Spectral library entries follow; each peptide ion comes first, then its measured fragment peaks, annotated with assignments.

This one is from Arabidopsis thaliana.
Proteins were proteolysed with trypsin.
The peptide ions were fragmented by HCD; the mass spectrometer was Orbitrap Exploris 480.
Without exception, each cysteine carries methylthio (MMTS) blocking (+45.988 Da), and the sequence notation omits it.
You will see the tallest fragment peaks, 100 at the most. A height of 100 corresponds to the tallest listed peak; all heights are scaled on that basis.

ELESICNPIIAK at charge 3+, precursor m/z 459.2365
120.081 ... 6, 122.004 ... 2, 122.009 ... 47, 129.066 ... 7, 129.102 ... 23 y_1-H2O, 130.065 ... 3, 130.087 ... 21 y_1-NH3, 136.076 ... 4,
141.066 ... 7, 147.113 ... 39 y_1, 155.118 ... 5, 157.134 ... 3 int(IA-CO), 169.061 ... 4, 170.118 ... 3, 171.077 ... 11, 173.129 ... 38,
181.061 ... 3, 183.150 ... 31 int(PI-CO), 185.056 ... 7, 185.129 ... 3 int(IA), 189.087 ... 6 int(ES-CO), 197.129 ... 100, 199.072 ... 29 int(ES-H2O), 199.181 ... 3,
200.140 ... 7 y_2-H2O, 201.124 ... 12 y_2-NH3, 211.145 ... 39 int(PI), 211.606 ... 3, 212.104 ... 2 int(NP), 215.139 ... 46 a_2, 216.045 ... 5, 217.082 ... 14 int(ES),
218.150 ... 47 y_2, 219.026 ... 4, 225.124 ... 34 b_2-H2O, 227.293 ... 21, 229.617 ... 4, 235.094 ... 5 int(IC-CO), 236.053 ... 3 int(CN-CO), 243.134 ... 21 b_2,
247.022 ... 7, 254.642 ... 5, 263.090 ... 2 int(IC), 263.648 ... 3, 264.047 ... 12 int(CN), 266.150 ... 7, 271.190 ... 41 y_5^2+, 279.048 ... 4,
282.182 ... 4, 283.563 ... 3, 284.161 ... 7, 290.179 ... 3, 291.134 ... 3, 294.146 ... 4, 308.161 ... 4, 311.184 ... 21,
312.156 ... 19 int(LES-H2O), 324.229 ... 20 int(PII), 325.188 ... 10 int(NPI), 326.171 ... 5, 330.167 ... 5 int(LES), 331.092 ... 3, 331.234 ... 54 y_3, 333.098 ... 5,
336.156 ... 4, 345.090 ... 3, 346.105 ... 2, 354.166 ... 12 b_3-H2O, 355.111 ... 4, 361.101 ... 5 int(CNP), 367.272 ... 2, 372.178 ... 5 b_3,
387.633 ... 4, 395.266 ... 14 int(PIIA), 413.206 ... 3, 423.153 ... 11, 423.189 ... 18, 425.240 ... 4, 438.272 ... 2 int(NPII), 441.199 ... 29 b_4-H2O,
444.319 ... 21 y_4, 446.188 ... 3, 461.153 ... 3, 474.185 ... 9 int(ICNP), 508.277 ... 7, 526.286 ... 6, 536.271 ... 8, 541.372 ... 81 y_5,
544.298 ... 4 a_5, 552.751 ... 2, 554.282 ... 9 b_5-H2O, 572.295 ... 2 b_5, 610.396 ... 3, 638.391 ... 3 y_6-NH3, 655.413 ... 14 y_6, 666.383 ... 7,
703.278 ... 3 b_6-H2O, 787.385 ... 3 y_7-NH3, 804.413 ... 20 y_7, 815.380 ... 12
Reliability: secure

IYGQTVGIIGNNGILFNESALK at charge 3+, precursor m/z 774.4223
120.081 ... 11 immonium F, 127.051 ... 2, 129.103 ... 4 y_1-H2O, 130.087 ... 5 y_1-NH3, 136.076 ... 22 immonium Y, 143.118 ... 4 int(GI-CO), 147.113 ... 9 y_1, 171.114 ... 4 int(GI),
172.072 ... 7 int(GN), 185.165 ... 2, 186.088 ... 3 int(GQ), 199.182 ... 3, 201.124 ... 3 y_4-NH3^2+, 227.296 ... 25, 229.094 ... 3 int(NN), 233.166 ... 6 int(LF-CO),
240.135 ... 4 int(TVG-H2O), 244.093 ... 3 int(NE), 249.160 ... 26 a_2, 258.146 ... 5 int(TVG), 260.198 ... 8 y_2, 261.161 ... 4 int(LF), 262.120 ... 4 int(FN), 269.089 ... 4,
269.126 ... 4 int(GQT-H2O), 270.111 ... 3, 270.182 ... 3 int(VGI), 277.156 ... 13 b_2, 284.198 ... 5 int(GII), 285.157 ... 6 int(IGN), 286.116 ... 4 int(GNN), 287.136 ... 3 int(GQT),
326.111 ... 4, 331.236 ... 7 y_3, 334.177 ... 5 b_3, 337.154 ... 3, 343.137 ... 7 int(GNNG), 349.151 ... 9 int(YGQ), 354.177 ... 2, 371.232 ... 4 int(TVGI),
382.173 ... 4, 384.153 ... 5, 391.164 ... 3 int(FNE), 394.173 ... 6, 399.200 ... 5 int(IGNN), 411.201 ... 8, 418.267 ... 14 y_4, 422.168 ... 3,
432.189 ... 4, 434.242 ... 3 a_4, 439.195 ... 4, 456.222 ... 6, 462.236 ... 6 b_4, 466.304 ... 3, 504.250 ... 2 int(LFNE), 507.259 ... 4,
515.243 ... 3, 518.263 ... 3, 524.282 ... 8, 531.259 ... 4, 545.274 ... 3 b_5-H2O, 547.310 ... 8 y_5, 552.282 ... 3, 569.304 ... 4,
609.300 ... 2, 615.830 ... 4, 626.327 ... 9, 644.347 ... 11 b_6-H2O, 661.353 ... 32 y_6, 671.346 ... 2, 684.338 ... 3, 691.377 ... 3 a_7,
701.362 ... 7 b_7-H2O, 702.354 ... 7 b_7-NH3, 719.372 ... 7 b_7, 758.376 ... 2, 787.437 ... 4, 791.398 ... 3 y_7-NH3, 804.461 ... 3 a_8, 808.423 ... 59 y_7,
808.518 ... 4, 814.448 ... 11 b_8-H2O, 815.437 ... 6 b_8-NH3, 826.442 ... 5, 832.458 ... 11 b_8, 903.497 ... 3 y_8-H2O, 904.484 ... 2 y_8-NH3, 921.507 ... 100 y_8,
927.531 ... 4 b_9-H2O, 945.543 ... 5 b_9, 1011.523 ... 7, 1034.590 ... 9 y_9, 1091.611 ... 16 y_10, 1205.647 ... 4 y_11, 1270.652 ... 4 b_13-NH3, 1287.672 ... 8 b_13,
1320.696 ... 2, 1359.695 ... 6 y_13-NH3, 1376.721 ... 7 y_13, 1377.729 ... 9 y_13 isotope
Reliability: secure